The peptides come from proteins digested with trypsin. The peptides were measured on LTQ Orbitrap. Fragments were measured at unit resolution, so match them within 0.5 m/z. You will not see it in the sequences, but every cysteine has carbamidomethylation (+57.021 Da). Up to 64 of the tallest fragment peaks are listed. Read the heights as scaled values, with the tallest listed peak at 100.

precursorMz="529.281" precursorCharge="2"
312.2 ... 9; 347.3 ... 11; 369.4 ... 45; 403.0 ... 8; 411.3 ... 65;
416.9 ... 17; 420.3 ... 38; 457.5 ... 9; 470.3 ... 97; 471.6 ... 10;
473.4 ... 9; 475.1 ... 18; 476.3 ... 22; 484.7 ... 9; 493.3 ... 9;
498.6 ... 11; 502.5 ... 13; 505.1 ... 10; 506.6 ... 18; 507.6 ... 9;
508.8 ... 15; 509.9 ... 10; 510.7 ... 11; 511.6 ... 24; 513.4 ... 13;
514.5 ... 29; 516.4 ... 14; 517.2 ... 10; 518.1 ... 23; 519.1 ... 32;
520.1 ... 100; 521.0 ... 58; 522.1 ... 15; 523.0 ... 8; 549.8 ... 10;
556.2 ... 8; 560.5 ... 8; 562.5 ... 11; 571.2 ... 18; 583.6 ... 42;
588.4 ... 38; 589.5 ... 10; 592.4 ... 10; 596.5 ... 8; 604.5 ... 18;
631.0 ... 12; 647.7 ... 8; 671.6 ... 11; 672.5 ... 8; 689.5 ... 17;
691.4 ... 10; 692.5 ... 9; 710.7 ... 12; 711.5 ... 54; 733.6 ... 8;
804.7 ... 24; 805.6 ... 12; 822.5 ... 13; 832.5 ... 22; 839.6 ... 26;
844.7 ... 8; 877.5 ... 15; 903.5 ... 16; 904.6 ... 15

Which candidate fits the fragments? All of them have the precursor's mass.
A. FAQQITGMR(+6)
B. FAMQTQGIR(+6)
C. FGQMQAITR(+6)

A
Tally of matched b and y ions: 12 for A, 3 for B and 2 for C.

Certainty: 99%
Peak annotations:
312.2,y2
347.3,b3
369.4,y3
420.3,y7++
470.3,y4
520.1,p-H2O++
583.6,y5
588.4,b5
589.5,b5 isotope
689.5,b6
711.5,y6
822.5,y7-NH3
839.6,y7
877.5,b8